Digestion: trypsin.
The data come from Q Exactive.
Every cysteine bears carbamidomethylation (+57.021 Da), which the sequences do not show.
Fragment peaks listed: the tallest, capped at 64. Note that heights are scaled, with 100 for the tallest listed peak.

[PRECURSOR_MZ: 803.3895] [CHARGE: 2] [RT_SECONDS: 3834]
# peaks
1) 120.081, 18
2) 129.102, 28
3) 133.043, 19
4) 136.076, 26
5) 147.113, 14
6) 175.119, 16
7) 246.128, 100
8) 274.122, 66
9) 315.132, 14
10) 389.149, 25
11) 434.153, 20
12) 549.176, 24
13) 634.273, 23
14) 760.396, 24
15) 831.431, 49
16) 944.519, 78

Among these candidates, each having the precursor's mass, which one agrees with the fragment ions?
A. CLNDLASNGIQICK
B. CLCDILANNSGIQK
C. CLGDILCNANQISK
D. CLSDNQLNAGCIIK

Choice B, CLCDILANNSGIQK.

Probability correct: 0.99
Ion assignments: [(129.102, "y1-H2O+"), (133.043, "a1+"), (147.113, "y1+"), (246.128, "a2+"), (274.122, "b2+"), (389.149, "int. LCD"), (434.153, "b3+"), (549.176, "b4+"), (760.396, "y7+"), (831.431, "y8+"), (944.519, "y9+")]